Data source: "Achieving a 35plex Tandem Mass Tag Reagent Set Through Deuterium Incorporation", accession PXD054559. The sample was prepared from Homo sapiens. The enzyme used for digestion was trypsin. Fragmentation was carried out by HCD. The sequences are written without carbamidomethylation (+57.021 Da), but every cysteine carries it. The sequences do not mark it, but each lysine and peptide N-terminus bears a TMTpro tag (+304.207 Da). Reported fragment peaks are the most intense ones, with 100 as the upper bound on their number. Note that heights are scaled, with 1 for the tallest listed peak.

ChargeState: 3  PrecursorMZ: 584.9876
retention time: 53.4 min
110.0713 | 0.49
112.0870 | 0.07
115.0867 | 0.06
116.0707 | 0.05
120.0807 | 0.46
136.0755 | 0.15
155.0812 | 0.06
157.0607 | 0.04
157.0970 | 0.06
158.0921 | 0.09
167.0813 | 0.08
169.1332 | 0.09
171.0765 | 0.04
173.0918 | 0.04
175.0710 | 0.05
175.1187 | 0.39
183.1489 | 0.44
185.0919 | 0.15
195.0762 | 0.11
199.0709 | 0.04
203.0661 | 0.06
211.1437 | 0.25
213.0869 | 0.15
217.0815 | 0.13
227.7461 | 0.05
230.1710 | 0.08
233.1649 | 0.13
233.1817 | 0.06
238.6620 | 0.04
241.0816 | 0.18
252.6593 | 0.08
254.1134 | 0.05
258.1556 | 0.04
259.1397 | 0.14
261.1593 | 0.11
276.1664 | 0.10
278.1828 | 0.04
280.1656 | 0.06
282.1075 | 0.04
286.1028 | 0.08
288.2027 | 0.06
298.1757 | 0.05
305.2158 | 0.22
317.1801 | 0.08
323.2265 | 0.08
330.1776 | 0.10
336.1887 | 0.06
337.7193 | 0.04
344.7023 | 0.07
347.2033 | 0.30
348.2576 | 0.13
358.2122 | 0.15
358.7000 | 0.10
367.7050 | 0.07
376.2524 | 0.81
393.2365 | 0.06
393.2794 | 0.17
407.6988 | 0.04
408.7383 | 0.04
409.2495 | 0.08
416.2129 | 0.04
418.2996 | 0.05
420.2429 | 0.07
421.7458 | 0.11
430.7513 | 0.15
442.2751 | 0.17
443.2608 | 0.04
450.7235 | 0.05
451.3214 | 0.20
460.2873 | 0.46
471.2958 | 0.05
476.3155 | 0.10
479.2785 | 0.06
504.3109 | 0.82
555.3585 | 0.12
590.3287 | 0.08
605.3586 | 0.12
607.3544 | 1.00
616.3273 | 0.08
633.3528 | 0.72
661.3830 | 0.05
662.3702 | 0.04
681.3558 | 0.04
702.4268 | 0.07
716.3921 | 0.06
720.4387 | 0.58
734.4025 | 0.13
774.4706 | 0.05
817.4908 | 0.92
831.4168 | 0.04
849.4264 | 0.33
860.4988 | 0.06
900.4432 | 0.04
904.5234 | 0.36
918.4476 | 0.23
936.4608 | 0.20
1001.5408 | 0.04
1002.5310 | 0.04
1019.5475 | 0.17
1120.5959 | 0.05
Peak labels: y5 at 607.3544, y7 at 817.4908, b2 at 504.3109, b1 at 376.2524, b3 at 633.3528, y6 at 720.4387, y4 at 460.2873, imm(F) at 120.0807, int. PL-CO at 183.1489, y1 at 175.1187, y8 at 904.5234, b5 at 849.4264, y3 at 347.2033, int. PL at 211.1437, b6-H2O at 918.4476, intact tag at 305.2158, b6 at 936.4608, y9 at 1019.5475, y4-H2O at 442.2751, int. PLF at 358.2122, int. SP at 185.0919, y2-NH3 at 259.1397, b4 at 734.4025, int. TD at 217.0815, int. LF-CO at 233.1649, a1 at 348.2576, a3 at 605.3586, int. LF at 261.1593, y3-NH3 at 330.1776, a2 at 476.3155, y2 at 276.1664, y1-NH3 at 158.0921, int. SP-H2O at 167.0813, b3-NH3 at 616.3273, y7²⁺ at 409.2495, y5-NH3 at 590.3287, y6-H2O at 702.4268, imm(R-NH3) at 112.0870, int. DS at 203.0661, int. SP-CO at 157.0970, b4-H2O at 716.3921, int. AT-H2O at 155.0812, int. SPL-H2O at 280.1656, int. DS-CO at 175.0710, int. SPL at 298.1757, int. PLFL at 471.2958, y10 at 1120.5959, y4-NH3 at 443.2608, int. AT at 173.0918, y9-H2O at 1001.5408, y9-NH3 at 1002.5310, y2-H2O at 258.1556, b5-H2O at 831.4168, int. TD-H2O at 199.0709
Ranked matches:
  AQETDSPLFLATR	secure
Mods: only the fixed ones | Chemical formula: C71[13C]7H126N18[15N]2O25 | Theoretical neutral mass: 1751.9379 Da | Mass error: +1.8 ppm | Share of listed intensity explained: 75% | Backbone bonds with an ion: 12 of 12 | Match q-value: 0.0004 | Residues the ladder does not order: none